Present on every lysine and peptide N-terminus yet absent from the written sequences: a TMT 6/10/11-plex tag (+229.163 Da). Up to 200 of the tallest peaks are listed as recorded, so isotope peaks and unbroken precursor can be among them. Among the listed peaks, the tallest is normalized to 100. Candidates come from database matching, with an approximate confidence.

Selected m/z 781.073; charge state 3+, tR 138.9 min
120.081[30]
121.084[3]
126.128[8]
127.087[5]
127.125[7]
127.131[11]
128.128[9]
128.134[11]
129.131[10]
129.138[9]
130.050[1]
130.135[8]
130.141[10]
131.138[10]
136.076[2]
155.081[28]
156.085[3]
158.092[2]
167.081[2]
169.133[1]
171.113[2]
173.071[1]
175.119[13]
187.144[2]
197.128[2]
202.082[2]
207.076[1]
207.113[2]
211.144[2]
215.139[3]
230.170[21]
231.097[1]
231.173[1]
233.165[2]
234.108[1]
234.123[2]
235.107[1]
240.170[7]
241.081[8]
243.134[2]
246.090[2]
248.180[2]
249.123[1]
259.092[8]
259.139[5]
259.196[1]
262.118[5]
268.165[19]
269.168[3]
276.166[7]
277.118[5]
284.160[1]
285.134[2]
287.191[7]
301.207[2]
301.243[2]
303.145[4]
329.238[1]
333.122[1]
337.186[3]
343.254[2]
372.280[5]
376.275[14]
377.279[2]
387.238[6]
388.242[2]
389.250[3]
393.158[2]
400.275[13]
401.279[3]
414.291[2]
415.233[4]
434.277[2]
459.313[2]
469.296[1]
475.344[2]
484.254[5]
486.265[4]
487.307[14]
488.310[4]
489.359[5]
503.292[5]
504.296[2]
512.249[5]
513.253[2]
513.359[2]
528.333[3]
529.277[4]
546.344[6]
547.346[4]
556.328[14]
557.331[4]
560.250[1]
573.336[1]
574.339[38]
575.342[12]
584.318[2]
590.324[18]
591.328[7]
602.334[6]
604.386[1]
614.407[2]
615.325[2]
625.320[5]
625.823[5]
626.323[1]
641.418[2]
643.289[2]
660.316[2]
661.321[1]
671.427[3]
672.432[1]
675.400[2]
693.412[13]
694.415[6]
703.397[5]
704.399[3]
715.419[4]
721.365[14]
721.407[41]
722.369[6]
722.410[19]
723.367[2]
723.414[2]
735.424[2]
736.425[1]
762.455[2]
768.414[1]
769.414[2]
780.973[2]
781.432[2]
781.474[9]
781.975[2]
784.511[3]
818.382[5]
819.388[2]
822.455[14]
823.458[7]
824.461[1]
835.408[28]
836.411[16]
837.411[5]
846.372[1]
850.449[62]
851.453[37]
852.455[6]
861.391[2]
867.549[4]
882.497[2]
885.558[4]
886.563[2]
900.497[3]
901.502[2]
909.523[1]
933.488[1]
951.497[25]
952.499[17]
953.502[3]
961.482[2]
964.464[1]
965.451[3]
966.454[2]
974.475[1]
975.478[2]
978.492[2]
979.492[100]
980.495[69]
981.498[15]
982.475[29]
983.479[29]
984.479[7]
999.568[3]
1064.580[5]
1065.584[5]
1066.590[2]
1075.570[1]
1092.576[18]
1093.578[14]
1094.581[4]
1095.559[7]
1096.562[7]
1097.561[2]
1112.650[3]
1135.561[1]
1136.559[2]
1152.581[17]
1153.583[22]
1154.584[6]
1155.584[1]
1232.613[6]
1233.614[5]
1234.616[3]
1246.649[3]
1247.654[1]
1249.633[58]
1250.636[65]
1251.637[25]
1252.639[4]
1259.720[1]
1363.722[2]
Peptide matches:
* GLSSFEELPGLFNMSNITR (confidence 0.99)
Formula: C101[13C]4H166N25[15N]O32S
Calculated monoisotopic mass: 2340.1987 Da
Measured neutral mass: 2340.197 Da
Ions assigned: 175.12 -> y(1), 276.17 -> y(2), 389.25 -> y(3), 503.29 -> y(4), 590.32 -> y(5), 721.37 -> y(6), 835.41 -> y(7), 982.48 -> y(8), 1095.56 -> y(9), 1152.58 -> y(10), 1249.63 -> y(11), 625.32 -> y(11)^2+, 287.19 -> b(1), 400.28 -> b(2), 487.31 -> b(3), 574.34 -> b(4), 721.41 -> b(5), 850.45 -> b(6), 979.49 -> b(7), 1092.58 -> b(8), 1246.65 -> b(10), 158.09 -> y(1)-NH3, 259.14 -> y(2)-NH3, 486.27 -> y(4)-NH3, 818.38 -> y(7)-NH3, 964.46 -> y(8)-H2O, 965.45 -> y(8)-NH3, 1135.56 -> y(10)-NH3, 1232.61 -> y(11)-NH3, 469.30 -> b(3)-H2O, 556.33 -> b(4)-H2O, 703.40 -> b(5)-H2O, 961.48 -> b(7)-H2O, 259.20 -> a(1), 372.28 -> a(2), 459.31 -> a(3), 546.34 -> a(4), 693.41 -> a(5), 822.46 -> a(6), 951.50 -> a(7), 1064.58 -> a(8), 127.09 -> int(PG-CO), 155.08 -> int(PG), 171.11 -> int(GL), 187.14 -> int(IT-CO), 197.13 -> int(IT-H2O), 202.08 -> int(SN), 207.11 -> int(SF-CO), 211.14 -> int(LP), 215.14 -> int(IT), 231.10 -> int(EE-CO), 234.12 -> int(FN-CO), 235.11 -> int(SF), 241.08 -> int(EE-H2O), 243.13 -> int(EL), 246.09 -> int(NM), 249.12 -> int(FE-CO), 259.09 -> int(EE), 262.12 -> int(FN), 268.17 -> int(LPG), 277.12 -> int(FE), 333.12 -> int(NMS), 393.16 -> int(FNM), 415.23 -> int(PGLF), 529.28 -> int(PGLFN), 660.32 -> int(PGLFNM), 120.08 -> F immonium, 230.17 -> tag ion, 126.13 -> reporter ion, 127.13 -> reporter ion, 127.13 -> reporter ion, 128.13 -> reporter ion, 128.13 -> reporter ion, 129.13 -> reporter ion, 129.14 -> reporter ion, 130.14 -> reporter ion, 130.14 -> reporter ion, 131.14 -> reporter ion, 121.08 -> F immonium 13C, 156.09 -> int(PG) 13C, 231.17 -> tag ion 13C, 269.17 -> int(LPG) 13C, 401.28 -> b(2) 13C, 488.31 -> b(3) 13C, 504.30 -> y(4) 13C, 547.35 -> a(4) 13C, 557.33 -> b(4)-H2O 13C, 575.34 -> b(4) 13C, 591.33 -> y(5) 13C, 625.82 -> y(11)^2+ 13C, 626.32 -> y(11)^2+ 13C2, 661.32 -> int(PGLFNM) 13C, 694.42 -> a(5) 13C, 704.40 -> b(5)-H2O 13C, 722.37 -> y(6) 13C, 722.41 -> b(5) 13C, 723.37 -> y(6) 13C2, 723.41 -> b(5) 13C2, 819.39 -> y(7)-NH3 13C, 823.46 -> a(6) 13C, 824.46 -> a(6) 13C2, 836.41 -> y(7) 13C, 837.41 -> y(7) 13C2, 851.45 -> b(6) 13C, 852.46 -> b(6) 13C2, 952.50 -> a(7) 13C, 953.50 -> a(7) 13C2, 966.45 -> y(8)-NH3 13C, 980.50 -> b(7) 13C, 981.50 -> b(7) 13C2, 983.48 -> y(8) 13C, 984.48 -> y(8) 13C2, 1065.58 -> a(8) 13C, 1066.59 -> a(8) 13C2, 1093.58 -> b(8) 13C, 1094.58 -> b(8) 13C2, 1096.56 -> y(9) 13C, 1097.56 -> y(9) 13C2, 1153.58 -> y(10) 13C, 1154.58 -> y(10) 13C2, 1155.58 -> y(10) 13C3, 1233.61 -> y(11)-NH3 13C, 1234.62 -> y(11)-NH3 13C2, 1247.65 -> b(10) 13C, 1250.64 -> y(11) 13C, 1251.64 -> y(11) 13C2, 1252.64 -> y(11) 13C3

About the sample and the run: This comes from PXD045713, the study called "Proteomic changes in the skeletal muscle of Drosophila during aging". Sample origin: Drosophila melanogaster. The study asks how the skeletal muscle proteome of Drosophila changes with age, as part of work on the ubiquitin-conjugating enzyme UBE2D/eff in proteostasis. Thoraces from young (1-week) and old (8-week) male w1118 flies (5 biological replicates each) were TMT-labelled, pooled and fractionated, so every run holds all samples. Protease for the digest: trypsin. Peptides were fragmented with HCD and the spectra were recorded on Orbitrap Fusion.